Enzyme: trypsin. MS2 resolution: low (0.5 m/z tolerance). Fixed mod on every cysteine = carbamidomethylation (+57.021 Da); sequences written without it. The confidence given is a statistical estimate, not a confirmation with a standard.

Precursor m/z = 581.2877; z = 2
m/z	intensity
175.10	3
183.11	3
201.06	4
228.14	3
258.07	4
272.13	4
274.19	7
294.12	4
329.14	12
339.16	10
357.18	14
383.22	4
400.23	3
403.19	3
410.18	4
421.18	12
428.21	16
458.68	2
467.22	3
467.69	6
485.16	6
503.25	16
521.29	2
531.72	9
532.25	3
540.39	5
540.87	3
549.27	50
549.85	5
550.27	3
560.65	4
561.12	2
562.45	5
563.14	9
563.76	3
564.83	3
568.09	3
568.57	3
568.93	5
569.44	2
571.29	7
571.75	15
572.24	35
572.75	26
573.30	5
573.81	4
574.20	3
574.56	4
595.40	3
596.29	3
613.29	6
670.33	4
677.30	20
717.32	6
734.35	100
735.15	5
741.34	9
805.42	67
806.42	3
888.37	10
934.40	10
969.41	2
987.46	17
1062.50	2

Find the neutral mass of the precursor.
1160.561 Da, i.e. (m/z − 1.00728) × 2.

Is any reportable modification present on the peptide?
Yes. Reportable: oxidation on M9.

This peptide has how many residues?
Residue count: 11.

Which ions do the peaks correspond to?
y1 +R 175.10
y2 +V 274.19
y3 +M[+15.9949] 421.18
y4 +Q 549.27
y5 +Q 677.30
y6 +G 734.35
y7 +A 805.42
y8 +E 934.40
y8 2+ 467.69
y9 2+ +A 503.25
y10 +G 1062.50
y10 2+ 531.72
b3 +VGA 228.14
b4 +E 357.18
b5 +A 428.21
b6 +G 485.16
b7 +Q 613.29
b8 +Q 741.34
b9 +M[+15.9949] 888.37
b10 +V 987.46
y6-NH3 717.32
b4-H2O 339.16
b5-H2O 410.18
b6-H2O 467.22
b7-NH3 596.29
b10-H2O 969.41
a4 329.14
a5 400.23
precursor-H2O 2+ 572.24
y7 M+1 806.42

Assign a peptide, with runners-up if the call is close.
VGAEAGQQM[+15.9949]VR
Est. probability: 99%

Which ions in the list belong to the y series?
y1, y2, y3, y4, y5, y6, y7, y8, y9 and y10.

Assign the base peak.
mz=734.35; ion=y6; description=the last 6 residues (GQQMVR), charge 1+